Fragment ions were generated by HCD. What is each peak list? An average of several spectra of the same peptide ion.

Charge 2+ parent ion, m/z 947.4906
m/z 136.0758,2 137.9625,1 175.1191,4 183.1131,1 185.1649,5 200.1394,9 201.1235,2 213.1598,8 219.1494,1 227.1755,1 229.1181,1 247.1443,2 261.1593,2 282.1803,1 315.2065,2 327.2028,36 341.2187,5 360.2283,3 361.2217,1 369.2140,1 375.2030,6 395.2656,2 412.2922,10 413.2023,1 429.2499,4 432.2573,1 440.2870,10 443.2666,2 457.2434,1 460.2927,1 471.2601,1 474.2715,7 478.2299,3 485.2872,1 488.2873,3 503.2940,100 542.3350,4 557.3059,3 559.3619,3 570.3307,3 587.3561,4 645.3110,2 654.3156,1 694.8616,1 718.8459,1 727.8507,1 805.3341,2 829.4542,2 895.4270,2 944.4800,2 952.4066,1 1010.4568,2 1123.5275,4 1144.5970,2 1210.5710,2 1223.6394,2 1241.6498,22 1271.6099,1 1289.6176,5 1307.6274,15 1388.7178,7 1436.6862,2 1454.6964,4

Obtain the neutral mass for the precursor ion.
Neutral mass: 1892.967 Da; formula: (m/z − 1.00728) × 2.

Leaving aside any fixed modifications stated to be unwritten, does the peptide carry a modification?
Yes. The peptide carries the following: dioxidation on C13.

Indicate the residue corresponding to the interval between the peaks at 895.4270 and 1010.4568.
gap=115.0298; residue=aspartate (D); residue mass=115.0269

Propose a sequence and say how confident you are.
VLNIFPSIDTGVC[Dioxidation]AASVR - 0.99

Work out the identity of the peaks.
175.1191 is y1 | 183.1131 is internal-SI-H2O | 185.1649 is a2 | 201.1235 is internal-SI | 213.1598 is b2 | 229.1181 is internal-ID | 261.1593 is internal-IF | 327.2028 is b3 | 341.2187 is internal-LNI | 361.2217 is y3 | 375.2030 is internal-NIF | 412.2922 is a4 | 413.2023 is internal-PSID | 432.2573 is y4 | 440.2870 is b4 | 485.2872 is y5-H2O | 488.2873 is internal-LNIF | 503.2940 is y5 | 559.3619 is a5 | 570.3307 is b5-NH3 | 587.3561 is b5 | 645.3110 is y13-H2O++ | 654.3156 is y13++ | 718.8459 is y14-H2O++ | 727.8507 is y14++ | 895.4270 is y9 | 1010.4568 is y10 | 1210.5710 is y12 | 1289.6176 is y13-H2O | 1307.6274 is y13 | 1436.6862 is y14-H2O | 1454.6964 is y14

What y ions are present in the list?
y1, y3, y4, y5, y9, y10, y12, y13 and y14.

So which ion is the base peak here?
Peak m/z 503.2940 -> y5: the last 5 residues (AASVR), charge 1+.

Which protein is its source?
Thiol peroxidase (tpx, P0A862), residues 49 to 66.

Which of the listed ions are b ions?
b2, b3, b4 and b5.